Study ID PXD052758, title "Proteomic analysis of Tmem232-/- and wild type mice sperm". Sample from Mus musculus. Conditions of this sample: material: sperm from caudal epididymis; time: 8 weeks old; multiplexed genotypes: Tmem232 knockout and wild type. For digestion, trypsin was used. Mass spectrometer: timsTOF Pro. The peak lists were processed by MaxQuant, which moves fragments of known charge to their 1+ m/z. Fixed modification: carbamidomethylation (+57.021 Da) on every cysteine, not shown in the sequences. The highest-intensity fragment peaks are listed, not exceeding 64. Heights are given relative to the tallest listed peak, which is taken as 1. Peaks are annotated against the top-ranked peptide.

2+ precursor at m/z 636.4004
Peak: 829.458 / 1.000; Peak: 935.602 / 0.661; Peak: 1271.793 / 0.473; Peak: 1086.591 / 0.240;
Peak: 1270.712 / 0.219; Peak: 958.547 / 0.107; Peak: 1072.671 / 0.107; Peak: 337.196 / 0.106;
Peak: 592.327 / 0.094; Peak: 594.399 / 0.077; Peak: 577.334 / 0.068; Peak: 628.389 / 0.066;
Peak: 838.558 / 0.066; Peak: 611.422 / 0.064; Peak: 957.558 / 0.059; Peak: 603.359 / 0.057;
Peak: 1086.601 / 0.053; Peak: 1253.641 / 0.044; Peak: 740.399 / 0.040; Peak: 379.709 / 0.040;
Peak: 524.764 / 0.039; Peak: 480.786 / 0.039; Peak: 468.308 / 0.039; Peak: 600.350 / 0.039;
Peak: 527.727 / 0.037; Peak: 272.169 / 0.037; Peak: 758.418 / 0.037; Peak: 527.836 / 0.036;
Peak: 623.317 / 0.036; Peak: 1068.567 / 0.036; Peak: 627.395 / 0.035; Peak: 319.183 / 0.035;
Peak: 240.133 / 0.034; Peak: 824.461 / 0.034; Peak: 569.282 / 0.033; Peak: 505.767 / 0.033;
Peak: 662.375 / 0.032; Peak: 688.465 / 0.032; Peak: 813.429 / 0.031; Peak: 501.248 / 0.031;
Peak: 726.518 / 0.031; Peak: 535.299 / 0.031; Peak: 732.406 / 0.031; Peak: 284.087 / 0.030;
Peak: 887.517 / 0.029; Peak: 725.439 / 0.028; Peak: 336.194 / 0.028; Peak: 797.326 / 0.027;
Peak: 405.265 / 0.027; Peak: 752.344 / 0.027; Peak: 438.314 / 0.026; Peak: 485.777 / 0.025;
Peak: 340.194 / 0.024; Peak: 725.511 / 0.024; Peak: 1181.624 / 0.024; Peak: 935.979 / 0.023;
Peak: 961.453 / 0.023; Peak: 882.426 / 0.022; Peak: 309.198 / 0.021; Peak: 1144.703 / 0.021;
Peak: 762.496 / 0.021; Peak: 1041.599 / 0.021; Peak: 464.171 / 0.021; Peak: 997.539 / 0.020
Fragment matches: y5+ = 611.422, y7+ +NL = 838.558, y8+ +P = 935.602, y8++ = 468.308, y9+ +H = 1072.671, b3+ +KAH = 337.196, b7+ = 758.418, y5-NH3+ = 594.399, b3-H2O+ = 319.183, a3+ = 309.198, precursor-H2O++ = 627.395, precursor+ = 1271.793
Peptide: KAHPNLPILIR
Estimated probability: 0.98
PTMs: none
Formula: C59H102N18O13
Precursor mass error: -0.9 ppm
Cleavages seen: 5 of 10
Protein match: NADH dehydrogenase [ubiquinone] 1 alpha subcomplex subunit 2 (Ndufa2, Q9CQ75)
Residues: 46-56
Organism: Mus musculus
Neutral mass: 1270.786 Da
Order not shown by the fragments: K1-A2, N5-L6, I8-R11